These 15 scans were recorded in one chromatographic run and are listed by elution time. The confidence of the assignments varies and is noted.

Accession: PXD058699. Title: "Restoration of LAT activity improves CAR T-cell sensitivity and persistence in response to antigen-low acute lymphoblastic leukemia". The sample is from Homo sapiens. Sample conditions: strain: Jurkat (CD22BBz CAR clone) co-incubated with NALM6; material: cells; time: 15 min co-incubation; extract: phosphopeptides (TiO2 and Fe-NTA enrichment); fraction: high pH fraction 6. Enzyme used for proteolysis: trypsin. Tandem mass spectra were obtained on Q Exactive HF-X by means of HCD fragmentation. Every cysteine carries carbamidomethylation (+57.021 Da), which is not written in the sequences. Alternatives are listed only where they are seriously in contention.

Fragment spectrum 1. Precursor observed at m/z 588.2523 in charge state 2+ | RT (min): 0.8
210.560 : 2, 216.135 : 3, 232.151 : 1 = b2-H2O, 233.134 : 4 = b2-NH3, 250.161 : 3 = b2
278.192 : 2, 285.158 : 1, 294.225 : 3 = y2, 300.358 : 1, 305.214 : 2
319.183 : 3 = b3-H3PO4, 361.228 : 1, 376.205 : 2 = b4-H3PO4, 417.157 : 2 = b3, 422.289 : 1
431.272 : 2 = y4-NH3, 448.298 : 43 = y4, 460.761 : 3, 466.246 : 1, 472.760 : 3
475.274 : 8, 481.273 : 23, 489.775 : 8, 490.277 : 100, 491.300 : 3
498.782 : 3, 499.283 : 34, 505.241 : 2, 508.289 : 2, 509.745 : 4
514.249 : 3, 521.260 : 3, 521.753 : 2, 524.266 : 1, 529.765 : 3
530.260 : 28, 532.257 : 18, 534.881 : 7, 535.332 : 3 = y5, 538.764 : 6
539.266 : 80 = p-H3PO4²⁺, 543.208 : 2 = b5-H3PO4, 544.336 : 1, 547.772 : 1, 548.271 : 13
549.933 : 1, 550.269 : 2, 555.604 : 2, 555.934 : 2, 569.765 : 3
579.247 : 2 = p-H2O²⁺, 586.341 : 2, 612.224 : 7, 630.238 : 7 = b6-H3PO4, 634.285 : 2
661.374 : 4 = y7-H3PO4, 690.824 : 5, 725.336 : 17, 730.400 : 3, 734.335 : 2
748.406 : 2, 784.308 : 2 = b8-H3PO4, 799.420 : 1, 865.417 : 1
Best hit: SR[Label:13C(6)]S[Phospho]GS[Phospho]SPGLR[Label:13C(6)]
Est. probability: 0.35
Other contenders: S[Phospho]R[Label:13C(6)]SGS[Phospho]SPGLR[Label:13C(6)] 0.20; SR[Label:13C(6)]S[Phospho]GSS[Phospho]PGLR[Label:13C(6)] 0.20; S[Phospho]R[Label:13C(6)]SGSS[Phospho]PGLR[Label:13C(6)] 0.10
Precursor neutral mass: 1174.490 Da

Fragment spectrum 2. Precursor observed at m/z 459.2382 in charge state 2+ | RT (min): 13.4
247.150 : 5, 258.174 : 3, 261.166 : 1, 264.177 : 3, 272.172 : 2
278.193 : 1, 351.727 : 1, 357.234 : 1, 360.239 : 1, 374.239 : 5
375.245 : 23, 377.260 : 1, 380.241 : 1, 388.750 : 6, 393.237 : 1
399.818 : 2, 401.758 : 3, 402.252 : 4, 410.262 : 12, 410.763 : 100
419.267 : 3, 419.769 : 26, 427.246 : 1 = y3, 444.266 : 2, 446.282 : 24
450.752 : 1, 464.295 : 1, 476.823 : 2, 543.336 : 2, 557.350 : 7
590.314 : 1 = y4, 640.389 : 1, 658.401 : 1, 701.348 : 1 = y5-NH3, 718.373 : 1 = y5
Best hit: AQQYFEK[Label:2H(4)]
Est. probability: 0.70
Other contenders: none
Precursor neutral mass: 916.462 Da

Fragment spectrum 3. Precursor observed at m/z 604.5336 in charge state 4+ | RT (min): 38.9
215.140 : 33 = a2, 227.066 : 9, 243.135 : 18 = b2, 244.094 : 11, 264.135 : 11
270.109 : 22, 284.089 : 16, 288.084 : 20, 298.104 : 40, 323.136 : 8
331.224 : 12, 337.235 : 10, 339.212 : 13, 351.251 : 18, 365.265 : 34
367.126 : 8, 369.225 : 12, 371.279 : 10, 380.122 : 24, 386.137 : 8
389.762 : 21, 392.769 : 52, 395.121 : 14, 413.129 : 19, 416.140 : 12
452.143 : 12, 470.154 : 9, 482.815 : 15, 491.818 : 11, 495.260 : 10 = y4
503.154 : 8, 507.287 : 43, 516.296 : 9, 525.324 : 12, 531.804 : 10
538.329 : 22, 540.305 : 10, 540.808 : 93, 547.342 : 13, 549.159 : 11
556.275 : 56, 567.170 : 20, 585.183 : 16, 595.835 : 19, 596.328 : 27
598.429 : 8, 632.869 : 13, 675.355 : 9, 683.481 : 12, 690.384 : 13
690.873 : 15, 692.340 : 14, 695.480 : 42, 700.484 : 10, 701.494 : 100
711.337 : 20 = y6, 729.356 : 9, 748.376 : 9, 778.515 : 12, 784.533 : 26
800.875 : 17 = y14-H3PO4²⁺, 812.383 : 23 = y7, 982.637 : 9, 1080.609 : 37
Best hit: IEIDNK[Label:2H(4)]VS[Phospho]DEEDK[Label:2H(4)]TSEGQER[Label:13C(6)]
Est. probability: 0.70
Other contenders: none
Precursor neutral mass: 2414.105 Da

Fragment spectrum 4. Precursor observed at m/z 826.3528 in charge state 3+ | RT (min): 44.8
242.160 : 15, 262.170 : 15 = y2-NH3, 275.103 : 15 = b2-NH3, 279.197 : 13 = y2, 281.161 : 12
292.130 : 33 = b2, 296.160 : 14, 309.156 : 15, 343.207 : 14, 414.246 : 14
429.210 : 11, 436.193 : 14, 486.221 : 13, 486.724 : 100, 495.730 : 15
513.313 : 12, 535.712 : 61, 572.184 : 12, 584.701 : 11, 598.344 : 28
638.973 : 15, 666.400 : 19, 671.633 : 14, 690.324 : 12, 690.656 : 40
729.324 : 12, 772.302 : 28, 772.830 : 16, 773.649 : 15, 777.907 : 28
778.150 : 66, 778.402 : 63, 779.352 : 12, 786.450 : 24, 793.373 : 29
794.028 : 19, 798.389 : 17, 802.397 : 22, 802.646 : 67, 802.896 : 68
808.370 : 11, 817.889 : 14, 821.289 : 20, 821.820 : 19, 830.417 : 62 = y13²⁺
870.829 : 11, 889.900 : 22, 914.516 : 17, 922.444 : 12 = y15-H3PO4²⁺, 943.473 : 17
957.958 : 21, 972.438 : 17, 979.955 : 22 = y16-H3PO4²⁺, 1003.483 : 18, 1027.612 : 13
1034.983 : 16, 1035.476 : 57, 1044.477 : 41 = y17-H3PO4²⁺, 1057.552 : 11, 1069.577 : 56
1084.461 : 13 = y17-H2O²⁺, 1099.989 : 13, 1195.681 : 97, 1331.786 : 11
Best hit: YQEDS[Phospho]DPER[Label:13C(6)]SDYEEQQLQK[Label:2H(4)]
Est. probability: 0.90
Other contenders: none
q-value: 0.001
Precursor neutral mass: 2476.037 Da

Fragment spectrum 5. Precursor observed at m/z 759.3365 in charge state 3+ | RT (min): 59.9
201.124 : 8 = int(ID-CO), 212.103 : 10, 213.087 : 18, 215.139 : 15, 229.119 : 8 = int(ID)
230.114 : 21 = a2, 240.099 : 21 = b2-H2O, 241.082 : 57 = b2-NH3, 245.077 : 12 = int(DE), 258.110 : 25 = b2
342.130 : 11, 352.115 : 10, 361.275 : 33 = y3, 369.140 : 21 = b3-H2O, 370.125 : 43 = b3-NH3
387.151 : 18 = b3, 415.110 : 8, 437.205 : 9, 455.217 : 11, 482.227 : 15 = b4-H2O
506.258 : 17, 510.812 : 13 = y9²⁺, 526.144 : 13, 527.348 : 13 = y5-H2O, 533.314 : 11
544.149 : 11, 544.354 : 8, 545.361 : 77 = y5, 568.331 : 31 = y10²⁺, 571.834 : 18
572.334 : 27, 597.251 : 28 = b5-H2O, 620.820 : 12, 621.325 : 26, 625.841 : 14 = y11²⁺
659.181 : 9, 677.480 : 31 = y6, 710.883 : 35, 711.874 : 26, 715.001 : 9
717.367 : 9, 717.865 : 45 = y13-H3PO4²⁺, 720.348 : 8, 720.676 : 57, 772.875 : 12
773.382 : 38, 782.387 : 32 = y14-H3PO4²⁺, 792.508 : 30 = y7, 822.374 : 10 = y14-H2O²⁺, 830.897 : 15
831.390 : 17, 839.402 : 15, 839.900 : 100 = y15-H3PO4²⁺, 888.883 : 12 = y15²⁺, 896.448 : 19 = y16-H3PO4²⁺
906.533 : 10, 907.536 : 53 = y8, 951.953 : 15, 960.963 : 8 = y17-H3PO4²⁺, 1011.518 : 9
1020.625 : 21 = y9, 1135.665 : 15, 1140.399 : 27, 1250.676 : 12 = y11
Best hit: QEEIDES[Phospho]DDDLDDK[Label:2H(4)]PSPIK[Label:2H(4)]
Est. probability: 0.99
Other contenders: none
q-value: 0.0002
Precursor neutral mass: 2274.988 Da

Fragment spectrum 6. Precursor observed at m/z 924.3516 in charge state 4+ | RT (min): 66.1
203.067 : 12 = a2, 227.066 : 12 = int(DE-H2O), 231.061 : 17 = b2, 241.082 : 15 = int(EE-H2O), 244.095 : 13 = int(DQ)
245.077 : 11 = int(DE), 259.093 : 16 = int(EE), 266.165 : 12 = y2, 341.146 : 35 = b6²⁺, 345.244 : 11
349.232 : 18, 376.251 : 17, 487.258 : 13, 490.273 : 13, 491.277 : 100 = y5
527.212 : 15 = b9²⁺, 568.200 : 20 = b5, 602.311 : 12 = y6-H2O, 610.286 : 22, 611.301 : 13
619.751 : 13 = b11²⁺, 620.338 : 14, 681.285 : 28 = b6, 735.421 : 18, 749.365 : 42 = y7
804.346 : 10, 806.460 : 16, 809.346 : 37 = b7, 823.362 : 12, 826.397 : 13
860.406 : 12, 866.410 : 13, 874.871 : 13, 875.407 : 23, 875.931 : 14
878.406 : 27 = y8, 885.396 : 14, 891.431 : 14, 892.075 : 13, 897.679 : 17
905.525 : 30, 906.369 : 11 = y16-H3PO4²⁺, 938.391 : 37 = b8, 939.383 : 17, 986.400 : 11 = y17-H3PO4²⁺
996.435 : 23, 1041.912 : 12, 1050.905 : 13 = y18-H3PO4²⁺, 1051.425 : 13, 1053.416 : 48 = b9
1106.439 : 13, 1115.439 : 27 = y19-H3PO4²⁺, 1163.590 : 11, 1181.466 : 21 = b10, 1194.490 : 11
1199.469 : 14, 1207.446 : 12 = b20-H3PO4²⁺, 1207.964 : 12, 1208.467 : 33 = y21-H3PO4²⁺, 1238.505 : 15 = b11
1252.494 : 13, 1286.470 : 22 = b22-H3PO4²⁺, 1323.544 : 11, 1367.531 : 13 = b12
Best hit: DDEAHLQEDQGEEECFHDCS[Phospho]ASFEEEPGADK[Label:2H(4)]
Est. probability: 0.75
Other contenders: DDEAHLQEDQGEEECFHDCSAS[Phospho]FEEEPGADK[Label:2H(4)] 0.25
Precursor neutral mass: 3693.377 Da

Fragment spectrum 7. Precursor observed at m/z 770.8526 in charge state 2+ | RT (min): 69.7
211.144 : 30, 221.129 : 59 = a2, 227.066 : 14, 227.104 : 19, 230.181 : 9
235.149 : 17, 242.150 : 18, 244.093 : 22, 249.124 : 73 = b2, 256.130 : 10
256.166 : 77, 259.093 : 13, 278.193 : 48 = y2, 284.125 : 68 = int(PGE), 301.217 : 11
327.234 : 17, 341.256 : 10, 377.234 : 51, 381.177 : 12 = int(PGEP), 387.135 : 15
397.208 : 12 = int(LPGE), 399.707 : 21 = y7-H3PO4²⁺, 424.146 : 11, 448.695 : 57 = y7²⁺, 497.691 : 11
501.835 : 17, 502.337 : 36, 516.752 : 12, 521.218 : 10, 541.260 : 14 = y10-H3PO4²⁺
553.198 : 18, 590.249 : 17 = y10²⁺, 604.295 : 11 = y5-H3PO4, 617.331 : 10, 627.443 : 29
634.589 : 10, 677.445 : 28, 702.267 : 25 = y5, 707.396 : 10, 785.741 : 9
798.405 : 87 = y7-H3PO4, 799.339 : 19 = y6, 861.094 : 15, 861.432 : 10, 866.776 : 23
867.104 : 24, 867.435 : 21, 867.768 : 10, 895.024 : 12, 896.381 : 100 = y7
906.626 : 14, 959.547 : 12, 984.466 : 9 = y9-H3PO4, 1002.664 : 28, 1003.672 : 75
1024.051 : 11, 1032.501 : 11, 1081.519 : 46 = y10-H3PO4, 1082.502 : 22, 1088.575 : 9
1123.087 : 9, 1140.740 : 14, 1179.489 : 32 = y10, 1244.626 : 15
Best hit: TFLPGEPPPCS[Phospho]PR[Label:13C(6)]
Est. probability: 0.99
Other contenders: none
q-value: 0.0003
Precursor neutral mass: 1539.691 Da

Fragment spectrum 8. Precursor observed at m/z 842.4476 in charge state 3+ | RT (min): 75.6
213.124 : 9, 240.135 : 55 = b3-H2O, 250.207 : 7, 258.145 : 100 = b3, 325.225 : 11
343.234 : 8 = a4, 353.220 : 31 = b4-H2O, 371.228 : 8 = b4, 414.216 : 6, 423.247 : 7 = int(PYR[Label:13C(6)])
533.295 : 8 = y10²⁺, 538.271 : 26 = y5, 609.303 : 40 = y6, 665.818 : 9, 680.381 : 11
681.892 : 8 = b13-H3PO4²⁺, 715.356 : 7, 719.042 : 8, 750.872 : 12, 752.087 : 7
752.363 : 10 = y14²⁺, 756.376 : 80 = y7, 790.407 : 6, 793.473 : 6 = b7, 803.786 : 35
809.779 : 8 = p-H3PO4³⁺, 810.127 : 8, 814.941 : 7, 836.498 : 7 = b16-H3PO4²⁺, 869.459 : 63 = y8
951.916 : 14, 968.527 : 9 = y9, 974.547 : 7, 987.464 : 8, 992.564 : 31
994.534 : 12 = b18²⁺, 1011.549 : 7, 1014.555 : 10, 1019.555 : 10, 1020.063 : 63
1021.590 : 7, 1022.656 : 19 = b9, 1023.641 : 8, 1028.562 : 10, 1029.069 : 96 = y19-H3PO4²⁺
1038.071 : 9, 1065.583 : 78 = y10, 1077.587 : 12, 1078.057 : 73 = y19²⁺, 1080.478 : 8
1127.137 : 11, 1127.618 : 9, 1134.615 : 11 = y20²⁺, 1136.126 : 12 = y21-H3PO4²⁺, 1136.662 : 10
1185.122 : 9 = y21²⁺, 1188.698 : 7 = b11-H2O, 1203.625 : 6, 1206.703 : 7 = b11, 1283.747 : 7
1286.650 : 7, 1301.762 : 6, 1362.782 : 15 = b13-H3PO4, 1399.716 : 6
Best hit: GVTIPYR[Label:13C(6)]PK[Label:2H(4)]PSSS[Phospho]PVIFAGGQDR[Label:13C(6)]
Est. probability: 0.55
Other contenders: GVTIPYR[Label:13C(6)]PK[Label:2H(4)]PS[Phospho]SSPVIFAGGQDR[Label:13C(6)] 0.30; GVTIPYR[Label:13C(6)]PK[Label:2H(4)]PSS[Phospho]SPVIFAGGQDR[Label:13C(6)] 0.15
Precursor neutral mass: 2524.321 Da

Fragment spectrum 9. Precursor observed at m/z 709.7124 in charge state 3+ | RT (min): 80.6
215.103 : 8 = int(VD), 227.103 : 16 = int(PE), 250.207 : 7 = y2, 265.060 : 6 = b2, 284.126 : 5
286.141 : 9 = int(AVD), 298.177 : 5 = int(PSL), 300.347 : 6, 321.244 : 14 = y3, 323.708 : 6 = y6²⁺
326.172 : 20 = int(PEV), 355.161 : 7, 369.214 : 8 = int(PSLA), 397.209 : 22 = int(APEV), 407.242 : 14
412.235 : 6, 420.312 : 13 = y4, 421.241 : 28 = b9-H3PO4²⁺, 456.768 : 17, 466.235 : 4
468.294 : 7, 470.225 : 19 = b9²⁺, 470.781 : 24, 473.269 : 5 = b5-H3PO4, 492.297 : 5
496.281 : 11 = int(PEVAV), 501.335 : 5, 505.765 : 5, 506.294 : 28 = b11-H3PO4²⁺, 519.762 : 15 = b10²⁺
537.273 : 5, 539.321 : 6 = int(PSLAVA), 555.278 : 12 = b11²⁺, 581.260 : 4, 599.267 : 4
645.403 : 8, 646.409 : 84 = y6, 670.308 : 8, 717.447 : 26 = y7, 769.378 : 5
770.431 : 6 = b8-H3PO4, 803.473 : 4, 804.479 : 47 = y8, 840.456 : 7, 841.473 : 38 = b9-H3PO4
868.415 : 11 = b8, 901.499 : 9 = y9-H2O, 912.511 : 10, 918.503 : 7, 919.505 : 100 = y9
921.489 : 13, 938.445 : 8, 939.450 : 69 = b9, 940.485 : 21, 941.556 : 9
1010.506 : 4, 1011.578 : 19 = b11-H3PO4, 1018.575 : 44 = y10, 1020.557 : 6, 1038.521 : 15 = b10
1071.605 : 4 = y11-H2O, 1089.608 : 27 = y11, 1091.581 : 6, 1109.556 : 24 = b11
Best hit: S[Phospho]PSSK[Label:2H(4)]PSLAVAVDSAPEVAVK[Label:2H(4)]
Est. probability: 0.50
Other contenders: SPSS[Phospho]K[Label:2H(4)]PSLAVAVDSAPEVAVK[Label:2H(4)] 0.20; SPS[Phospho]SK[Label:2H(4)]PSLAVAVDSAPEVAVK[Label:2H(4)] 0.20; SPSSK[Label:2H(4)]PS[Phospho]LAVAVDSAPEVAVK[Label:2H(4)] 0.10
Precursor neutral mass: 2126.115 Da

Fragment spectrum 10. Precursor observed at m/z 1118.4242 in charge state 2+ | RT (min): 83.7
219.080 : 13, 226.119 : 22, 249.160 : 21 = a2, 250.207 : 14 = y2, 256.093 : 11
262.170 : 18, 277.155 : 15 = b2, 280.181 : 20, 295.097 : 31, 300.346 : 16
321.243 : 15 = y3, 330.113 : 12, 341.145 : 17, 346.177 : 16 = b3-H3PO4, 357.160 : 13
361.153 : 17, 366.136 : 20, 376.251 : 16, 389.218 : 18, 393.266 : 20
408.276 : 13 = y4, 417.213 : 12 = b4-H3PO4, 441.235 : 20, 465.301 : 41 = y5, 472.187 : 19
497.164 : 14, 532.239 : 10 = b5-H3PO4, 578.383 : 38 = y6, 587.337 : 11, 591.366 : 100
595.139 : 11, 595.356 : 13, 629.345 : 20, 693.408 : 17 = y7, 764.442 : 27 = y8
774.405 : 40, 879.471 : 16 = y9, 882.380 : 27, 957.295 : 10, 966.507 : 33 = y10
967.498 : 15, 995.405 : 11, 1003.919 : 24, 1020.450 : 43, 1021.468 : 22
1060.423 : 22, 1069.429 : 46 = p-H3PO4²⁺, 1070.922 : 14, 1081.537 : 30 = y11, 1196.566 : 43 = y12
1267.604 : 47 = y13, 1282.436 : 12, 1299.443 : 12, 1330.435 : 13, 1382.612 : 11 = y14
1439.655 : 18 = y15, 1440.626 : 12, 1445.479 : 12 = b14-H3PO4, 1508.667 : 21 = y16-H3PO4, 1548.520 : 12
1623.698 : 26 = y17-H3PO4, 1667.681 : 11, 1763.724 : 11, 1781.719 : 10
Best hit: YLS[Phospho]ADS[Phospho]GDADDSDADLGSAVK[Label:2H(4)]
Est. probability: 0.90
Other contenders: none
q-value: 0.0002
Precursor neutral mass: 2234.834 Da

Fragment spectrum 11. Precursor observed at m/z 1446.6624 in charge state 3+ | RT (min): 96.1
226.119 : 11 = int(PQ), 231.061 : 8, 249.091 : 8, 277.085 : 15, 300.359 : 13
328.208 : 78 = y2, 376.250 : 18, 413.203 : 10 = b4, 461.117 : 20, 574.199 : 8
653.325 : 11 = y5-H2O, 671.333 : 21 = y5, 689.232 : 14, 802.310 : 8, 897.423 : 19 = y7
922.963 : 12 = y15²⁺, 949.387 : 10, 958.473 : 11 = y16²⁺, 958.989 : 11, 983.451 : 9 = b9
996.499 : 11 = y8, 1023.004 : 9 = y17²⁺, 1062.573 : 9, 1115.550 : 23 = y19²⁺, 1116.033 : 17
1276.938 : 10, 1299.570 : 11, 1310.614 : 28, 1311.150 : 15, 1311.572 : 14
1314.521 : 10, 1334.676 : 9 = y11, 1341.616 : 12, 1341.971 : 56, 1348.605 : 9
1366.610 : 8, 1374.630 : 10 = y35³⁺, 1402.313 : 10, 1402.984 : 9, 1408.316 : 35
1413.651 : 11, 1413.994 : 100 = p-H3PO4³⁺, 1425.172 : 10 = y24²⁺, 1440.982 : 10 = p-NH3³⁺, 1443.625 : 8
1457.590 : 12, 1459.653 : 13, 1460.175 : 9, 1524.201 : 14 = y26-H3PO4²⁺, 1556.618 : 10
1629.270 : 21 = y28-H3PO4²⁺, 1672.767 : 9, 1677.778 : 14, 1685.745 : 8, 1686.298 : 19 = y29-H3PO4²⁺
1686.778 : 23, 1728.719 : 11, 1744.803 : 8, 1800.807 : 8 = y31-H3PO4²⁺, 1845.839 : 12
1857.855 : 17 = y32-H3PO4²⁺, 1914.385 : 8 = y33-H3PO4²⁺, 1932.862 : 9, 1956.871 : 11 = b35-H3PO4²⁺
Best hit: SEPVINNDNPLES[Phospho]NDEK[Label:2H(4)]EGQEATCSR[Label:13C(6)]PQIVPEPMDFR[Label:13C(6)]
Est. probability: 0.90
Other contenders: none
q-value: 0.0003
Precursor neutral mass: 4336.965 Da

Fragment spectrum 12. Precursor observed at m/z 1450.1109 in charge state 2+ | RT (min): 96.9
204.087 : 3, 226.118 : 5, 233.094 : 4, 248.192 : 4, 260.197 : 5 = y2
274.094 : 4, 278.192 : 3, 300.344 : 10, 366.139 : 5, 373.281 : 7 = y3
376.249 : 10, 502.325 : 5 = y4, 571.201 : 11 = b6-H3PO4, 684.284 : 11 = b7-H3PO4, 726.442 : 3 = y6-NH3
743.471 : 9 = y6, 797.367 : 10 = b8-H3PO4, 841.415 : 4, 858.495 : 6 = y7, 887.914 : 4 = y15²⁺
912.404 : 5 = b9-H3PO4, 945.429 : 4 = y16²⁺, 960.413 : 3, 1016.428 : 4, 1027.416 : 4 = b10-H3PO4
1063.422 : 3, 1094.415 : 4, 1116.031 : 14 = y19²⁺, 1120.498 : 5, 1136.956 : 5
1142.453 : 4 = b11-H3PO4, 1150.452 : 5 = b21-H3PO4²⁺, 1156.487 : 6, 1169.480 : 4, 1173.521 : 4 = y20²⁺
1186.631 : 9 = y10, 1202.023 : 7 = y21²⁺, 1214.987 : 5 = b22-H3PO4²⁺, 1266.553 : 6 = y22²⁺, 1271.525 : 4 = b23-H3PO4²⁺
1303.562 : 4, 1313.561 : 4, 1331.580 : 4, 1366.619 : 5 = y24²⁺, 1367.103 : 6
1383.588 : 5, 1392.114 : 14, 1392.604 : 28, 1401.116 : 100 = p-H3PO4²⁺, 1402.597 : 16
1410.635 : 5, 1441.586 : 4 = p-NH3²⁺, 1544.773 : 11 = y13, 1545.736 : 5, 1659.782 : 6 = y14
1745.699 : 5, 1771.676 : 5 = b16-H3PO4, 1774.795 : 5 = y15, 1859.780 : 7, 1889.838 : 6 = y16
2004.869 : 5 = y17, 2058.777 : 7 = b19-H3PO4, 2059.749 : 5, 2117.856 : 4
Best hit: S[Phospho]AEEGDLLDDDDNEDRGDDQLELIK
Est. probability: 0.99
Other contenders: none
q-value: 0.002
Precursor neutral mass: 2898.207 Da
Specificity: one end was not made by the enzyme

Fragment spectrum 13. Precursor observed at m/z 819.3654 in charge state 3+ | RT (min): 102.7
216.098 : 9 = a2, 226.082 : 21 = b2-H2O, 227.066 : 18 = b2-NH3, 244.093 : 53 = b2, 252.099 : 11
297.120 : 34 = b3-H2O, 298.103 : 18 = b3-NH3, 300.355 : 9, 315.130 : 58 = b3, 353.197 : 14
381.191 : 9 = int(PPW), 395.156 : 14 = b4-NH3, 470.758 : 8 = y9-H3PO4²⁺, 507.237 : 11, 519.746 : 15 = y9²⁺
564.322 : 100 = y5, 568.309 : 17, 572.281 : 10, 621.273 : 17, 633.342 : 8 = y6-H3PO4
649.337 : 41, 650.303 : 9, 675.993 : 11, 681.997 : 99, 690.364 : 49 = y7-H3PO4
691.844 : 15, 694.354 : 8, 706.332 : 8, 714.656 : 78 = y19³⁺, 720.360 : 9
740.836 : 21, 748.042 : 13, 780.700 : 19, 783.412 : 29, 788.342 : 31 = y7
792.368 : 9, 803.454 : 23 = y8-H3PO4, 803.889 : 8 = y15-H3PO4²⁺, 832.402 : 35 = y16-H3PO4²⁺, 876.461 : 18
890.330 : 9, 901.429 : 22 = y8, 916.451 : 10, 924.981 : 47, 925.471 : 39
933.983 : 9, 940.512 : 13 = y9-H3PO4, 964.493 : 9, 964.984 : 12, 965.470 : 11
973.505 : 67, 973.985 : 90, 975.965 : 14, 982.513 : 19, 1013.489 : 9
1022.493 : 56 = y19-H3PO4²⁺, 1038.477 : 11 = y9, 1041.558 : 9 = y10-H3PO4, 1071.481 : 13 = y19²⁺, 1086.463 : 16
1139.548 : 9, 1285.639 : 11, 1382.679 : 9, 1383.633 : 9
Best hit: QDAPPWGS[Phospho]GVELTHLGS[Phospho]PSAQR[Label:13C(6)]
Est. probability: 0.90
Other contenders: none
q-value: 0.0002
Precursor neutral mass: 2455.074 Da

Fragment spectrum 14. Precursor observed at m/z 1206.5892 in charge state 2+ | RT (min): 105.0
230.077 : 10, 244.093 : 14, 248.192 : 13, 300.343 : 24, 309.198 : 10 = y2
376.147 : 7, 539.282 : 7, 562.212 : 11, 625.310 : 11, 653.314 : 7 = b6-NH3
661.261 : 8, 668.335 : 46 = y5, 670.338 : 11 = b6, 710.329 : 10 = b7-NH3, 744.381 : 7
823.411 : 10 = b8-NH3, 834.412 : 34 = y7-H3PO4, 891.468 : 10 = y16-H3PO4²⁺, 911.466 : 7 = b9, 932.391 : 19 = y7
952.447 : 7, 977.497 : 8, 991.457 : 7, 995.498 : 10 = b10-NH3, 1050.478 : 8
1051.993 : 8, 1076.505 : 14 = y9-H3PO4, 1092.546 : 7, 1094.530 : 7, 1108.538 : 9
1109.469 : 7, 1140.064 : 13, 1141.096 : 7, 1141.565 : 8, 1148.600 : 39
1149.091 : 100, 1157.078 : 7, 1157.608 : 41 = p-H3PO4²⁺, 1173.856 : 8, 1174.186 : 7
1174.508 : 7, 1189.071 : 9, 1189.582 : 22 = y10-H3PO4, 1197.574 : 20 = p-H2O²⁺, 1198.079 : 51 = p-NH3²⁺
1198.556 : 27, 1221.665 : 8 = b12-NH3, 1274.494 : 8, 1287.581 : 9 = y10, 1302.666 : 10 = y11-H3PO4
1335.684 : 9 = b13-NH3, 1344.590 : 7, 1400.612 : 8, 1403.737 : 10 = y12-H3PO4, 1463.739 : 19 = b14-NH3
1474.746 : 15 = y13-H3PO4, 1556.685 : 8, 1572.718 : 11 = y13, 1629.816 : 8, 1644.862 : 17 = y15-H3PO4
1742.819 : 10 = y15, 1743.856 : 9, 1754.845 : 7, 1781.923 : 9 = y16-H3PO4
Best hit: QGAIYHGLATLLNQPS[Phospho]PMMQR[Label:13C(6)]
Est. probability: 0.99
Other contenders: none
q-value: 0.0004
Precursor neutral mass: 2411.164 Da

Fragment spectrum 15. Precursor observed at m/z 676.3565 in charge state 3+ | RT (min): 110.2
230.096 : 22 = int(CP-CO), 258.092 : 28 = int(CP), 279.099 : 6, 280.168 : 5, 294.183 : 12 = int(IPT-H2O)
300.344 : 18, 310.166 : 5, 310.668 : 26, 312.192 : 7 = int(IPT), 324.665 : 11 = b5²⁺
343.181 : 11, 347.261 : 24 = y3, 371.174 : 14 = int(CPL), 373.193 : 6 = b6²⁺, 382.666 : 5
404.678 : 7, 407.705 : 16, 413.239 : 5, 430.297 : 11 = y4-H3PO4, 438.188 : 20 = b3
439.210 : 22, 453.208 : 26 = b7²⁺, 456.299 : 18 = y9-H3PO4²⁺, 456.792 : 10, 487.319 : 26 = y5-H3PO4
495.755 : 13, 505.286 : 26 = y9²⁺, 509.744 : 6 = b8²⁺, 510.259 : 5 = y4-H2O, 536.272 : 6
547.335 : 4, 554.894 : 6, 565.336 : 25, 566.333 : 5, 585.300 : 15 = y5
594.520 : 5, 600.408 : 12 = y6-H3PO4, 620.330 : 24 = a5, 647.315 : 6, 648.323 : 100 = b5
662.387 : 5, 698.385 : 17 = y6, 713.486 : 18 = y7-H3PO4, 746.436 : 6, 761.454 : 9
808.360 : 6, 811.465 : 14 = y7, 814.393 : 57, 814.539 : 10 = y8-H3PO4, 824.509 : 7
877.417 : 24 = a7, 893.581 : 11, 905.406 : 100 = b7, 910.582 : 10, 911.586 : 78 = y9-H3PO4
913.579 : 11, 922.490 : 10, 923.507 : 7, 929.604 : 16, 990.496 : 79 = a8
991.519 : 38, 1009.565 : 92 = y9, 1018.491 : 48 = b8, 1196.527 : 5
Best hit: DR[Label:13C(6)]CPLPCIPTLIGT[Phospho]PVK[Label:2H(4)]
Est. probability: 0.99
Other contenders: none
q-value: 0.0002
Precursor neutral mass: 2026.048 Da